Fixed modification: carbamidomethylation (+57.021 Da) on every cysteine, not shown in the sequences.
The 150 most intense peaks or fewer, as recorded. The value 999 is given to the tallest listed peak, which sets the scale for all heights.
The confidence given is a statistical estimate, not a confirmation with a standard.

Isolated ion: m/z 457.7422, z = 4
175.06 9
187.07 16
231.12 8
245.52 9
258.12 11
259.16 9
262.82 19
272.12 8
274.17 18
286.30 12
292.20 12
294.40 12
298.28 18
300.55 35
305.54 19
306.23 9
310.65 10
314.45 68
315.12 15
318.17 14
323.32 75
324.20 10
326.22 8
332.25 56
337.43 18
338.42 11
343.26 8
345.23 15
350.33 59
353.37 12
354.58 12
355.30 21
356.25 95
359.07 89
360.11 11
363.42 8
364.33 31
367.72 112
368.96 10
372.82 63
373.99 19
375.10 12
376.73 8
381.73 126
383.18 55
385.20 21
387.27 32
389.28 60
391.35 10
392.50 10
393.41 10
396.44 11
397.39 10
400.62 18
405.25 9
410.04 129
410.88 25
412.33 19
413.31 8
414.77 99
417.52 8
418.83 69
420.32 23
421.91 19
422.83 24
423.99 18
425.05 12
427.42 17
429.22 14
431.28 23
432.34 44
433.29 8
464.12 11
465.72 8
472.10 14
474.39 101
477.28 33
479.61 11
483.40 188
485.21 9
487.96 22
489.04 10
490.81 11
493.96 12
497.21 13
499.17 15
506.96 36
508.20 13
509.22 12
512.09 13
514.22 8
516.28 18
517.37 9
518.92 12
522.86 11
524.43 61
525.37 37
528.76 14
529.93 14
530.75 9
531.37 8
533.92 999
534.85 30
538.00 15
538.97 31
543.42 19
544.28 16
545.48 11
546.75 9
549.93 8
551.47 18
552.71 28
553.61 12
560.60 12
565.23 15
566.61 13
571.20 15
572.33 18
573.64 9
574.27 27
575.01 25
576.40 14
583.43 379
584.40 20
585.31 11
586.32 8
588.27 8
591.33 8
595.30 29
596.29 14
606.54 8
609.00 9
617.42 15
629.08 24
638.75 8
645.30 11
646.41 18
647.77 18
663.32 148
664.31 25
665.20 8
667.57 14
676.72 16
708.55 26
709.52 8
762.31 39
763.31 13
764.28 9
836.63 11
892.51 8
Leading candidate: GPHGQGEVTEQLAHLVR
Confidence: 99%
Theoretical neutral mass: 1826.9387 Da
Explained intensity: 46%
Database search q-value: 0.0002
Observed mass: 1826.940 Da
Residues the ladder does not order: G1-Q5, G6-E7, E10-Q11, L15-R17
Peak assignments: y3 +LVR (387.27), y4 +H (524.43), y5 +A (595.30), y6 +L (708.55), y8^2 +EQ (483.40), y9^2 +T (533.92), y9^3 (356.25), y10^2 +V (583.43), b5 (477.28), b7 +GE (663.32), b8 +V (762.31), b8^2 (381.73), y8-H2O^2 (474.39), y5 isotope (596.29), b7 isotope (664.31), y6 isotope (709.52), b8 isotope (763.31)

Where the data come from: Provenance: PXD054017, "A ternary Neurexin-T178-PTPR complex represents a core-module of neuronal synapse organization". The study covers Mus musculus and Rattus norvegicus. Proteolytic enzyme: trypsin. Low-resolution MS/MS; allow 0.5 m/z on fragment masses.